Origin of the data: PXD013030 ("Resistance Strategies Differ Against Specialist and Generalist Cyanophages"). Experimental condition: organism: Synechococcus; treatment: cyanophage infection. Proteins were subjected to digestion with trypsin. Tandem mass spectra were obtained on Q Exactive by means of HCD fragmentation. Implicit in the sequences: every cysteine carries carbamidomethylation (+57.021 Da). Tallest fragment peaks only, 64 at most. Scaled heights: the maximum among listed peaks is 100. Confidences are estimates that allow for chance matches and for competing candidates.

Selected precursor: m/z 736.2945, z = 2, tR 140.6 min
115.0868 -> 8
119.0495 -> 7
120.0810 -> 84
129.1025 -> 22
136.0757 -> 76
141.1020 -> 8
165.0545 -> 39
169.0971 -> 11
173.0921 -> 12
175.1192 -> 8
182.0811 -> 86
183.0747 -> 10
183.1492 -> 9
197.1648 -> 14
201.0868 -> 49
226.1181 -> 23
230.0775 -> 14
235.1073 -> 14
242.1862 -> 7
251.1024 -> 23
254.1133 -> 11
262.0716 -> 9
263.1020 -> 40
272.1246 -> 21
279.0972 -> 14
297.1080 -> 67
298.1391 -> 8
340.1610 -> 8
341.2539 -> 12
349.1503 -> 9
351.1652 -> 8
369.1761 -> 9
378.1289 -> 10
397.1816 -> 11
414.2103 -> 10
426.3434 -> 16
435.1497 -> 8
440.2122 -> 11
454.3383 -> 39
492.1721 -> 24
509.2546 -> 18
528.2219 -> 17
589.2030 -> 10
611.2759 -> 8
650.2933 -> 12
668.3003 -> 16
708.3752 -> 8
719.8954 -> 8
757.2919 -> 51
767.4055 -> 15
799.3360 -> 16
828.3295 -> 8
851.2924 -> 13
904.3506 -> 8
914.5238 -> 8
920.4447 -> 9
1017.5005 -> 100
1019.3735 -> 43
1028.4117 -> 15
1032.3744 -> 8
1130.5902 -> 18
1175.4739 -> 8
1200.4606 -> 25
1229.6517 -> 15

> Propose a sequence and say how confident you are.
EAAPAGGGMGGGDFDY
Confidence: high, 98%

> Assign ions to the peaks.
immonium F (120.0810), immonium Y (136.0757), AP-CO internal (141.1020), AP internal (169.0971), a2 (173.0921), y1 (182.0811), b2-H2O (183.0747), b2 (201.0868), PAG internal (226.1181), GGD internal (230.0775), DF-CO internal (235.1073), b3-H2O (254.1133), DF internal (263.1020), b3 (272.1246), y2-H2O (279.0972), y2 (297.1080), PAGGG internal (340.1610), b4-H2O (351.1652), b4 (369.1761), DFD internal (378.1289), GDFD internal (435.1497), b5 (440.2122), b8 (611.2759), b10 (799.3360), b13 (1028.4117), y11 (1032.3744), b14 (1175.4739), y13 (1200.4606)